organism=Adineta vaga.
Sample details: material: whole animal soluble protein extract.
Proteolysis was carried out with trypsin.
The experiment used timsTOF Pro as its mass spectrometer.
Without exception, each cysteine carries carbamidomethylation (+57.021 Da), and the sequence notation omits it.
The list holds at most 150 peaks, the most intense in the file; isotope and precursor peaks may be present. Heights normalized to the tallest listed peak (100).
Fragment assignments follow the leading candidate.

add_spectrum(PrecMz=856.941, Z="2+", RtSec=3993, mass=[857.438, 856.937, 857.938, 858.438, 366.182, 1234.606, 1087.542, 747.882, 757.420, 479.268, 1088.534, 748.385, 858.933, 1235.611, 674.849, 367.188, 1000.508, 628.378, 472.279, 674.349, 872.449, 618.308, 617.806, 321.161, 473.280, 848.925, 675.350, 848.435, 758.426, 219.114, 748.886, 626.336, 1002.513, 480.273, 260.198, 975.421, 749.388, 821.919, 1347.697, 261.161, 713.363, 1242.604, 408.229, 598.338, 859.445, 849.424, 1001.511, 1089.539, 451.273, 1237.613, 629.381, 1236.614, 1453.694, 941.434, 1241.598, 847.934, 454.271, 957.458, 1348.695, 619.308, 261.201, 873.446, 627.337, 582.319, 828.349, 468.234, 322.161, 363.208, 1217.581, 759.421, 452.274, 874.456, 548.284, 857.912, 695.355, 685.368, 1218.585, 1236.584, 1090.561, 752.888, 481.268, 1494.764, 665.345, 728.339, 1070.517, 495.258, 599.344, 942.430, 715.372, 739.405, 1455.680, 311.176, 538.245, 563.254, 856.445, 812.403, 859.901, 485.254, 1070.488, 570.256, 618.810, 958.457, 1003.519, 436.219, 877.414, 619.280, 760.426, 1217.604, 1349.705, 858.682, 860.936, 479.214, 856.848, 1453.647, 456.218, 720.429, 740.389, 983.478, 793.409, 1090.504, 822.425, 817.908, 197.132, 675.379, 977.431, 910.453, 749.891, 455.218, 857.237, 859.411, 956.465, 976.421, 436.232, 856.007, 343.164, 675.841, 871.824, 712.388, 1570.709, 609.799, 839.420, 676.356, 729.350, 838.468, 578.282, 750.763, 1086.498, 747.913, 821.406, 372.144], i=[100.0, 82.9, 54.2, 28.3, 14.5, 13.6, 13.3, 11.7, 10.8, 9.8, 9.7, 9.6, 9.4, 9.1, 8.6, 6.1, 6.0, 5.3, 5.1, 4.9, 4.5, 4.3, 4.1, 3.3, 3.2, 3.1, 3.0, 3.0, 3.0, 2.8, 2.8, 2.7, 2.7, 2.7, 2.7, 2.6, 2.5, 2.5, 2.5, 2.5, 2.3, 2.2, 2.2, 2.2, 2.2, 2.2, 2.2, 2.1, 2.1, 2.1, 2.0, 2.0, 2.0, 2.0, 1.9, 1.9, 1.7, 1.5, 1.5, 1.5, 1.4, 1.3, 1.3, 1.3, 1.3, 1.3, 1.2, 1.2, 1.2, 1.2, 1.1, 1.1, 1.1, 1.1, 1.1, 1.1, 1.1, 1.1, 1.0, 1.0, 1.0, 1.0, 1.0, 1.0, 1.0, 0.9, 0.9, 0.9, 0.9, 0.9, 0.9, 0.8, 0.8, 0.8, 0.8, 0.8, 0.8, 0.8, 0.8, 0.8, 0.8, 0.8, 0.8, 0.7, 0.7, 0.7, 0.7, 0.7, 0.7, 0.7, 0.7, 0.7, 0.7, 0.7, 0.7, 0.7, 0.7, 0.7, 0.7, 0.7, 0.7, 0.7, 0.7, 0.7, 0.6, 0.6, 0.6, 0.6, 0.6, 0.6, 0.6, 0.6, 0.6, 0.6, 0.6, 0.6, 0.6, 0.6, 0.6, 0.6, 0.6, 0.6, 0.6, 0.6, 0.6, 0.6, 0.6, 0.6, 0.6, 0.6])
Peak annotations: y2 +IK (260.198) | y4 +PD (472.279) | y5 +R (628.378) | y6 +E (757.420) | y7 +D (872.449) | y8 +Q (1000.508) | y9 +S (1087.542) | y10 +F (1234.606) | y10(2+) (617.806) | y11 +L (1347.697) | y11(2+) (674.349) | y12 +F (1494.764) | y12(2+) (747.882) | y13(2+) +F (821.406) | b2 +AF (219.114) | b3 +F (366.182) | b4 +L (479.268) | b5 +F (626.336) | b6 +S (713.363) | b8 +QD (956.465) | b10 +ER (1241.598) | b12 +PD (1453.694) | y4-H2O (454.271) | y6-H2O (739.405) | y6-NH3 (740.389) | y8-NH3 (983.478) | y9-NH3 (1070.517) | y10-NH3 (1217.581) | y11-H2O(2+) (665.345) | y13-H2O(2+) (812.403) | b6-H2O (695.355) | a4 (451.273) | a5 (598.338) | a6 (685.368) | precursor-H2O(2+) (847.934) | precursor-NH3(2+) (848.435) | precursor(2+) (856.937) | FL internal (261.161) | FFL internal (408.229) | FLFS internal (495.258) | b3+i (367.188) | a4+i (452.274) | y4+i (473.280) | b4+i (480.273) | a5+i (599.344) | y10(2+)+i (618.308) | y10(2+)+2i (618.810) | b5+i (627.337) | y5+i (629.381) | y12(2+)+i (748.385) | y12(2+)+2i (748.886) | y12(2+)+3i (749.388) | y6+i (758.426) | precursor(2+)+i (857.438) | precursor(2+)+2i (857.938) | precursor(2+)+3i (858.438) | y7+i (873.446) | y7+2i (874.456) | y8+i (1001.511) | y8+2i (1002.513) | y8+3i (1003.519) | y10-NH3+i (1218.585) | y10+i (1235.611) | y10+2i (1236.614) | y10+3i (1237.613) | b10+i (1242.604) | y11+i (1348.695) | y11+2i (1349.705)
Call: AFFLFSQDERPDIK
Est. probability: 0.99
Chemical formula: C80H117N19O23
Matched intensity: 82%
Bond coverage: 11 of 13
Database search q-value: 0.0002
Cleavage: one end was not made by the enzyme
Residues the ladder does not order: P11-D12, I13-K14